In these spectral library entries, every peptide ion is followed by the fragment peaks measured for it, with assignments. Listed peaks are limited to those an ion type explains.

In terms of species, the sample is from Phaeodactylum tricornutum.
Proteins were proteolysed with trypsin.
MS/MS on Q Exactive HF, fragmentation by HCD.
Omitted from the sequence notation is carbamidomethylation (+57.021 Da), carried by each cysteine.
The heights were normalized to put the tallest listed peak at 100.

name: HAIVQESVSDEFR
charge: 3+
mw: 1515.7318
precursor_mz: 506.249
mz_values: [101.071, 102.055, 110.071, 120.081, 158.092, 175.119, 209.103, 266.152, 304.176, 322.188, 421.253, 451.228, 566.247, 653.289, 752.353]
intensity_values: [14, 36, 59, 82, 12, 100, 42, 13, 16, 53, 39, 28, 12, 64, 11]
assignment: ["Q immonium", "E immonium", "H immonium", "F immonium", "y1-NH3", "y1", "b2", "b5-H2O^2+", "b3-H2O", "b3", "b4", "y3", "y4", "y5", "y6"]
Estimated probability: 99%